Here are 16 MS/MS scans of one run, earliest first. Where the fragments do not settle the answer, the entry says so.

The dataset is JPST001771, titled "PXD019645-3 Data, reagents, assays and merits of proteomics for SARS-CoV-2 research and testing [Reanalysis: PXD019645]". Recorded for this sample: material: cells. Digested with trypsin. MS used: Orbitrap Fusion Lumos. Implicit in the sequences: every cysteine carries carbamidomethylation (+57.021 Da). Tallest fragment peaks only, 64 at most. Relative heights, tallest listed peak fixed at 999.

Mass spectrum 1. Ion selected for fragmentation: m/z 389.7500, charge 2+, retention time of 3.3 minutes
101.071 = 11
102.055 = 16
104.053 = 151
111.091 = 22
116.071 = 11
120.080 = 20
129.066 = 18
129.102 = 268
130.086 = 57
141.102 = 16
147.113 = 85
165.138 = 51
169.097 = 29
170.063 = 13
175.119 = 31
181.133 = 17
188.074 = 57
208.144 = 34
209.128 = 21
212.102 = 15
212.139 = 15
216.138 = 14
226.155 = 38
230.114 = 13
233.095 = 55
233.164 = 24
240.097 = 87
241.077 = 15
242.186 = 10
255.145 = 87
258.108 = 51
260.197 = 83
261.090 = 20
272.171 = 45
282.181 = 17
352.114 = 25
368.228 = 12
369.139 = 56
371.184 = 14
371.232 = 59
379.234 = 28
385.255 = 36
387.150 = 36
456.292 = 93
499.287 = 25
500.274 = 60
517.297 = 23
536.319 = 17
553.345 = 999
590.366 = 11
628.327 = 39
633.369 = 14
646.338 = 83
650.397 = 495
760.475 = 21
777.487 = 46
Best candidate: KPPALPR (prob. 0.90)
Bond coverage: 6 of 6
Order not fixed by the main ion series: none
Annotation: y1 at 175.119, y2 at 272.171, y3 at 385.255, y4 at 456.292, y5 at 553.345, y6 at 650.397, b2 at 226.155, y2-NH3 at 255.145, y3-NH3 at 368.228, y5-NH3 at 536.319, y6-NH3 at 633.369, b2-H2O at 208.144, b2-NH3 at 209.128, internal-PA-CO at 141.102, internal-PA at 169.097, internal-PAL at 282.181, internal-PPAL at 379.234

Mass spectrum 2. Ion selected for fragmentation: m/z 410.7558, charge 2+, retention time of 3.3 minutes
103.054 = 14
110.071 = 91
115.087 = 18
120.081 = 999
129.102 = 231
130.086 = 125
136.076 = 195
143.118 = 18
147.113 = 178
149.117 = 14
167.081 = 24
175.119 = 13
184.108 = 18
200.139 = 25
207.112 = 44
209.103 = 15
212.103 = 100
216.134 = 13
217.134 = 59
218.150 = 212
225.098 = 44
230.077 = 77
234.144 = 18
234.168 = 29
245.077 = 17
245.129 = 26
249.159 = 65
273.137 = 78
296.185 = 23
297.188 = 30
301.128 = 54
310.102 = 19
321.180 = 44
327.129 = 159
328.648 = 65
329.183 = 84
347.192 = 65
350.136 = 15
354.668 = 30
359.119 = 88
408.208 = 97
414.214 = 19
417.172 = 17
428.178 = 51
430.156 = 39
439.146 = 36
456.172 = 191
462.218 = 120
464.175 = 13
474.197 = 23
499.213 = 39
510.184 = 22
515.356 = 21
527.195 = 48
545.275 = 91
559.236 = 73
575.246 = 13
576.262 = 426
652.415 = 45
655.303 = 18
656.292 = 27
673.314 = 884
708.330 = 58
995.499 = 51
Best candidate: APHALLAK (prob. 0.70); else none of these (prob. 0.30)
Annotation: y1 at 147.113, y2 at 218.150, y5 at 515.356, y6 at 652.415, y1-H2O at 129.102, y1-NH3 at 130.086, y2-H2O at 200.139, immonium H at 110.071

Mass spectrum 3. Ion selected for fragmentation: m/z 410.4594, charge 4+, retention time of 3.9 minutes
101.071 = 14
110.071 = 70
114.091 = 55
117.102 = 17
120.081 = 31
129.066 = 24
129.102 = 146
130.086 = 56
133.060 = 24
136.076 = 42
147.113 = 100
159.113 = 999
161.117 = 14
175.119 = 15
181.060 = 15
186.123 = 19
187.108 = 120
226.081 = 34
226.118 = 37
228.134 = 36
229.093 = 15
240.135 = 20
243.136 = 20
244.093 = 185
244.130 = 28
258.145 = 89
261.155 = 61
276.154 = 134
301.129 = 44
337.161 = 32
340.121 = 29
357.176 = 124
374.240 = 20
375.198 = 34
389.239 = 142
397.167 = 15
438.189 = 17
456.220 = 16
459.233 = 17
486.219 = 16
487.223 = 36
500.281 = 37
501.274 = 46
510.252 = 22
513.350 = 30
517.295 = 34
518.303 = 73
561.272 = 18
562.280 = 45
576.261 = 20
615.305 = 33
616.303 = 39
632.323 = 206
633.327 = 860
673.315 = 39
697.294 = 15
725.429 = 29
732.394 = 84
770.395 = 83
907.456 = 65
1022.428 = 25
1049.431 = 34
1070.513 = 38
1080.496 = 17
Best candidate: VQNNLYHHCVINK (prob. 0.99)
Bond coverage: 8 of 12
Order not fixed by the main ion series: V1-Q2, H8-V10
Annotation: y1 at 147.113, y2 at 261.155, y3 at 374.240, y6 at 770.395, y7 at 907.456, y8 at 1070.513, b2 at 228.134, b4 at 456.220, y1-H2O at 129.102, y1-NH3 at 130.086, y2-NH3 at 244.130, internal-HCV at 397.167, internal-YHH at 438.189, internal-HCVI at 510.252, immonium Q at 101.071, immonium H at 110.071, immonium Y at 136.076

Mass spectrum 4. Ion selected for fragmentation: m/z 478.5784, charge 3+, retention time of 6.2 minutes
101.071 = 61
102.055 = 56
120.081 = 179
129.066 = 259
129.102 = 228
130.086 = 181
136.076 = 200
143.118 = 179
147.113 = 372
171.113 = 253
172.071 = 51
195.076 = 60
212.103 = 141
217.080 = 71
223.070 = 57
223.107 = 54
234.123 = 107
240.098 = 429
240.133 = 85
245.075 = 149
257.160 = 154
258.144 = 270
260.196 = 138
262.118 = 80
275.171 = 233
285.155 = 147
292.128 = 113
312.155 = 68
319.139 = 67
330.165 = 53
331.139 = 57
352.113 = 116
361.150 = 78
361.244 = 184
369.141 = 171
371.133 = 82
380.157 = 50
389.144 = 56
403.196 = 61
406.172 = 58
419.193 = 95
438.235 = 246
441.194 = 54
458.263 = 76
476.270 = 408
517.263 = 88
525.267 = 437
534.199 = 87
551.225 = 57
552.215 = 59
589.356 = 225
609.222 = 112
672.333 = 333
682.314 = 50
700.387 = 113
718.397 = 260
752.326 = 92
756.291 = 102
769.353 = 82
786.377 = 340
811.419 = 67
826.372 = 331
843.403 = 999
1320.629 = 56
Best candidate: unassigned
Seems to contain ions of: LGNFSYQK (2+), giving y1 at 147.113, b2 at 171.113, y2 at 275.171, b3 at 285.155, y3 at 438.235, y4 at 525.267, y5 at 672.333, y6 at 786.377, y7 at 843.403

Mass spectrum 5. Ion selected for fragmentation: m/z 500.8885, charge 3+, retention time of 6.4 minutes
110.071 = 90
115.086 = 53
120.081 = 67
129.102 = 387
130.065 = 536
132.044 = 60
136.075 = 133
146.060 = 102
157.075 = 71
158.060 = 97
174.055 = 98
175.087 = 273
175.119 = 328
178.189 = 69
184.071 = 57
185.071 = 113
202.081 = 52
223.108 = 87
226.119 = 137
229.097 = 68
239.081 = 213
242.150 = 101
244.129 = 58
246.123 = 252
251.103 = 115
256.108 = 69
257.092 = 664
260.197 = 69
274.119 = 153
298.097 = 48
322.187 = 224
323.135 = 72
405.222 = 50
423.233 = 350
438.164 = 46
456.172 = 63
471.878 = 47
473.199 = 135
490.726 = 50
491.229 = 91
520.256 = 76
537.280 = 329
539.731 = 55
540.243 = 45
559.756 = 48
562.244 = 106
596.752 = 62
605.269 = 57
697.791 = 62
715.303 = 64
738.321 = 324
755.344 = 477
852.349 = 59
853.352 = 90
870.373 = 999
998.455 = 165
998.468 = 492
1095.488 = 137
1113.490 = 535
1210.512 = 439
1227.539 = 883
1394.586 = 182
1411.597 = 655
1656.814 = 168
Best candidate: unassigned

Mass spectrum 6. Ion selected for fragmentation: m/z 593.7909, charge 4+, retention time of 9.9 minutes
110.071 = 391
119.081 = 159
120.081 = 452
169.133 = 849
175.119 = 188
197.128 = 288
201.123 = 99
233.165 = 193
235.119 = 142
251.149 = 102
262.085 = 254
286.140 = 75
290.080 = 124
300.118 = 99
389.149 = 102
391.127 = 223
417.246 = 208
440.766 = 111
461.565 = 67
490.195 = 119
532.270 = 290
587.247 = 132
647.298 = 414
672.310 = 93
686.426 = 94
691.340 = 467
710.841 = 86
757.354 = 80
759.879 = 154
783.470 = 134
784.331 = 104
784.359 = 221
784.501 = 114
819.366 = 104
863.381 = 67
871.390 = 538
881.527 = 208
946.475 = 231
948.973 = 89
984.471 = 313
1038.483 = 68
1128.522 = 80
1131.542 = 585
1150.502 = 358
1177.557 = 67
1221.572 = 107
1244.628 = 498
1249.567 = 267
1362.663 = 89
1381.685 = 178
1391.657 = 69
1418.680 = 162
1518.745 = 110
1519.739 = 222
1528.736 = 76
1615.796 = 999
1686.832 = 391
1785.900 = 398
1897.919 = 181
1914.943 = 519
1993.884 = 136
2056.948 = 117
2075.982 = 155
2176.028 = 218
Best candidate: unassigned

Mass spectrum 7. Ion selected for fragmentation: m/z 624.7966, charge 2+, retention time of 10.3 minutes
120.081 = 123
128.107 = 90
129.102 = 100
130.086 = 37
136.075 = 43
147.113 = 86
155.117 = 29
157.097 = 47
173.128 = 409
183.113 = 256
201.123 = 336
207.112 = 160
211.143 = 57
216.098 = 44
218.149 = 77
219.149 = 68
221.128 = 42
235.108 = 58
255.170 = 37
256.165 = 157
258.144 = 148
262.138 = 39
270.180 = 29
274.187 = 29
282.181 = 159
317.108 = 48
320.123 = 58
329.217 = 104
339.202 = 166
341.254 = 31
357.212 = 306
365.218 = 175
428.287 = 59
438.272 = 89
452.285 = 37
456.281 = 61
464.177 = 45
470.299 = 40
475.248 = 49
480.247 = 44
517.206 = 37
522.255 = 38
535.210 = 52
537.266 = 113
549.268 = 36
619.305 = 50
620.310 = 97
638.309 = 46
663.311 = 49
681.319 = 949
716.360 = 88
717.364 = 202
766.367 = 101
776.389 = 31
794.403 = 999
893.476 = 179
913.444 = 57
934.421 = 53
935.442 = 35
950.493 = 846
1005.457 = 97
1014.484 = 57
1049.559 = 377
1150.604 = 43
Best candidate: SFTFGAYGGVDK (prob. 0.85); else none of these (prob. 0.15)
Bond coverage: 7 of 11
Order not fixed by the main ion series: S1-F2, G5-A6, G8-V10
Annotation: y1 at 147.113, y2 at 262.138, y5 at 475.248, y6 at 638.309, y8 at 766.367, y9 at 913.444, y10 at 1014.484, b2 at 235.108, y1-H2O at 129.102, y1-NH3 at 130.086, y6-H2O at 620.310, a2 at 207.112, immonium F at 120.081, immonium Y at 136.075
Looks chimeric with: VTVGVIGSGDFAK (2+), giving b2 at 201.123, y2 at 218.149, b4 at 357.212, y3 at 365.218, b5 at 456.281, y5 at 537.266, y7 at 681.319, y8 at 794.403, y10 at 950.493, y11 at 1049.559, y12 at 1150.604

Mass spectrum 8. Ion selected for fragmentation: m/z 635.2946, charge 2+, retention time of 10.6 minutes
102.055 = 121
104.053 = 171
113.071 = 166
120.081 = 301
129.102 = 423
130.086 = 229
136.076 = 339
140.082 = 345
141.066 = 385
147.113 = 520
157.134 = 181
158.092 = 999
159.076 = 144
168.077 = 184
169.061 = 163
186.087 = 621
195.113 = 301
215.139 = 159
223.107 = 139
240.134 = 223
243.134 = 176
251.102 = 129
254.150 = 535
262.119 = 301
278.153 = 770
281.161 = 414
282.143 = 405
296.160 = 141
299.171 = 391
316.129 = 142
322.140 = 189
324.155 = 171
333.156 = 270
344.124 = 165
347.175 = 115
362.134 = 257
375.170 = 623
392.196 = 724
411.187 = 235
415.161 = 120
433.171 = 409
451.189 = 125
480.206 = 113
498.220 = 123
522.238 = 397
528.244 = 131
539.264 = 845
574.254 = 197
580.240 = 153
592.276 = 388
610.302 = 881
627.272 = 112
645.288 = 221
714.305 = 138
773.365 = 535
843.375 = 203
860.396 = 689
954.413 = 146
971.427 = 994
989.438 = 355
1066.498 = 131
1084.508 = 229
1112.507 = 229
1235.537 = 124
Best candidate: unassigned

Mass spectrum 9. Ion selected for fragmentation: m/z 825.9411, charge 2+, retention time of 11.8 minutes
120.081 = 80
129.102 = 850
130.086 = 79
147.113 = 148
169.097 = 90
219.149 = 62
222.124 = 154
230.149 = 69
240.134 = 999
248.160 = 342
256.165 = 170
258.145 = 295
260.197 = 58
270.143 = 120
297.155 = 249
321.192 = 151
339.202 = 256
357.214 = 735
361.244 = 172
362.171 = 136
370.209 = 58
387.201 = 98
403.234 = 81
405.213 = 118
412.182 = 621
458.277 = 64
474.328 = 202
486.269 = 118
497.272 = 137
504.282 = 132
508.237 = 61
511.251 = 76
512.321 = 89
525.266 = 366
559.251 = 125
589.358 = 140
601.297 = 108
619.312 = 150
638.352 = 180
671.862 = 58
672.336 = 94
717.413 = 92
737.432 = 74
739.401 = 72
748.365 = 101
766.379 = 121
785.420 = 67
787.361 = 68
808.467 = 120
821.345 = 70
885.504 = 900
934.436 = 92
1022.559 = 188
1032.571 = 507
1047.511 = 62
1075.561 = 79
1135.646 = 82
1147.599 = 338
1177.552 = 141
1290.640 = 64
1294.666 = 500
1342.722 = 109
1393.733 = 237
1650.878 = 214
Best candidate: none found

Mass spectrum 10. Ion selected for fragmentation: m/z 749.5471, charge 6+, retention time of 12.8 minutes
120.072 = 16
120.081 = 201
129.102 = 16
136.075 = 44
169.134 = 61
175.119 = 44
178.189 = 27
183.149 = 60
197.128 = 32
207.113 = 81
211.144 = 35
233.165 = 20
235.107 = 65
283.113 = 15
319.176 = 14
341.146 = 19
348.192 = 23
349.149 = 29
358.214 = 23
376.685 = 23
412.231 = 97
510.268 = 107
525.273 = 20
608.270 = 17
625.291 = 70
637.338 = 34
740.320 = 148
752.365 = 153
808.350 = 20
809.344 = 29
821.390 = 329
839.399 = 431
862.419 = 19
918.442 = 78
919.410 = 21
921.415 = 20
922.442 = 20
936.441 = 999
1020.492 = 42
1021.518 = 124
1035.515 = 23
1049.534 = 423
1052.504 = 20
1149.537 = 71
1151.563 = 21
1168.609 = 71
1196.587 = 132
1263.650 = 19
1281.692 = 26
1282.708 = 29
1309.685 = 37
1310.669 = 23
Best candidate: unidentified

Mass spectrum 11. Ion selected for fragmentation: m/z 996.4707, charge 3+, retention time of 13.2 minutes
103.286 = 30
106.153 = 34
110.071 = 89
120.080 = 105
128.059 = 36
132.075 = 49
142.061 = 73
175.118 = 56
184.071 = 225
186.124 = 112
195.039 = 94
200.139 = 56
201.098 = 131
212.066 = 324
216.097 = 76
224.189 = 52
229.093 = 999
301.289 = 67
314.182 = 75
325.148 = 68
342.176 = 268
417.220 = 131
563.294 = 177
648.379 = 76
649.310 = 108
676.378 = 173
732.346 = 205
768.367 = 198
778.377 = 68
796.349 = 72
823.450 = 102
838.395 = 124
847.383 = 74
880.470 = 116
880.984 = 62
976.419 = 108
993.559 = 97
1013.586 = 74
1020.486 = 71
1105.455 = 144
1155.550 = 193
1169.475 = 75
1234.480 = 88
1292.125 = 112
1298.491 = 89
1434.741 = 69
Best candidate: NNIPASGLHLFGINQLEEEDM[Oxidation]MTNQR (prob. 0.85); else none of these (prob. 0.15)
Bond coverage: 8 of 25
Order not fixed by the main ion series: P4-L16, E18-D20, M22-T23, N24-Q25
Annotation: y1 at 175.118, y3 at 417.220, y5 at 649.310, y6 at 796.349, y9 at 1169.475, y10 at 1298.491, b2 at 229.093, b3 at 342.176, y6-CH4SO at 732.346, y8-CH4SO at 976.419, y9-CH4SO at 1105.455, b2-NH3 at 212.066, b3-NH3 at 325.148, a2 at 201.098, a3 at 314.182, internal-TN at 216.097, internal-PASGLH at 563.294, immonium H at 110.071, immonium F at 120.080

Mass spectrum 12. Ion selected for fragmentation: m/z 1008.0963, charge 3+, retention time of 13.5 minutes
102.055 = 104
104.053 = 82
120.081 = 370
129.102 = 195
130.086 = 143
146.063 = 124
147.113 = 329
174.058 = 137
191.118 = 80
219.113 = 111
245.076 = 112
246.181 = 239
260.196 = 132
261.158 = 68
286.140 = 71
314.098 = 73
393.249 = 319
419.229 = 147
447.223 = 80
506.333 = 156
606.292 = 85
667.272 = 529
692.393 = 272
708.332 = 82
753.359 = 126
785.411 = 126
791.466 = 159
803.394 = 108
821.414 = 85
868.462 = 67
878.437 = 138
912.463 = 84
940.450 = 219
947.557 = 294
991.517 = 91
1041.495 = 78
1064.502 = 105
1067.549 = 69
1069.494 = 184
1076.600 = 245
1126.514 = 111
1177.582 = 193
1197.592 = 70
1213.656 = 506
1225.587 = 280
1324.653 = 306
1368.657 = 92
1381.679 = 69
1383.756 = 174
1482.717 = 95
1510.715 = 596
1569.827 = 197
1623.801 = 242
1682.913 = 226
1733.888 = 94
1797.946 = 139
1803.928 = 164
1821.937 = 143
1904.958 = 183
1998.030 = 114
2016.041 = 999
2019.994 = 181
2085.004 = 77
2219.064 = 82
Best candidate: no confident match

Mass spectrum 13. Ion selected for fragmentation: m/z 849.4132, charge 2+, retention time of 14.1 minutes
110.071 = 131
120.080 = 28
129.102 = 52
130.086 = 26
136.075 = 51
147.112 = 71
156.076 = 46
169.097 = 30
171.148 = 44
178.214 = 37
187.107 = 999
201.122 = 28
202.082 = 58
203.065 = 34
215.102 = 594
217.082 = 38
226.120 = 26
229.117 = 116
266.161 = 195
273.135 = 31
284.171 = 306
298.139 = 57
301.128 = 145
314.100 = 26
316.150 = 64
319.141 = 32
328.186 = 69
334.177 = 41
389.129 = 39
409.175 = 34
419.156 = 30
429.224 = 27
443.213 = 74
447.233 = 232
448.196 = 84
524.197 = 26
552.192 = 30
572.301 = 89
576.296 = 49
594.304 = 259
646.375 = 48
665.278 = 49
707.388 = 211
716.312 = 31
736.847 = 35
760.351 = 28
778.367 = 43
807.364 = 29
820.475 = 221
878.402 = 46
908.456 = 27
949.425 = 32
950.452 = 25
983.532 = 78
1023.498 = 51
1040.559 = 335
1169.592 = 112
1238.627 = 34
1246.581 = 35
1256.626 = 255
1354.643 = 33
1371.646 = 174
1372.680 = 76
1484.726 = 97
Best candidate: unassigned

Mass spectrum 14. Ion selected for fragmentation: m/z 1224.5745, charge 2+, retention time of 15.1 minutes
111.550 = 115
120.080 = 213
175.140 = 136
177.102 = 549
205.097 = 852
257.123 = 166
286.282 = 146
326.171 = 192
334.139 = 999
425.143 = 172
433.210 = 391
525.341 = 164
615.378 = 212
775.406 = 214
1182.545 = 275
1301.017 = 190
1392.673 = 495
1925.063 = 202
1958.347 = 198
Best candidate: unassigned

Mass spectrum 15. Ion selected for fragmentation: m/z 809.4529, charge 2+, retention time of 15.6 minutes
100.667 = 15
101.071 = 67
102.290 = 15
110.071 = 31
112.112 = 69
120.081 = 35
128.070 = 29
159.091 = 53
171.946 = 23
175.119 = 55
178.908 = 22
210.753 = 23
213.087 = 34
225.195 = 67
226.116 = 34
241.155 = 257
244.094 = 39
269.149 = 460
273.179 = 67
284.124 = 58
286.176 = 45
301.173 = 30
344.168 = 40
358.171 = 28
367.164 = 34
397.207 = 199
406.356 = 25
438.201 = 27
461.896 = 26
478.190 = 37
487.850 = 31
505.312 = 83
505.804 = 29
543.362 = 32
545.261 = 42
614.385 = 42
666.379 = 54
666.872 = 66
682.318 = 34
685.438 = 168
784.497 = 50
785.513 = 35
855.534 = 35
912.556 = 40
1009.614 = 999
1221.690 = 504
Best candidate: unidentified

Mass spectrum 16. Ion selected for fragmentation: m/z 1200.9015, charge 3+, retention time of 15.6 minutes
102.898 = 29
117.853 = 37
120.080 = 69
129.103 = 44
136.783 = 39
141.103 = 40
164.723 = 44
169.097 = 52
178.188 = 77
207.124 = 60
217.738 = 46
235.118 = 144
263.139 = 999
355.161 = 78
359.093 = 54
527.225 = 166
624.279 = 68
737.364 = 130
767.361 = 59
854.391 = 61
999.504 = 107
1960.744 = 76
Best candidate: unknown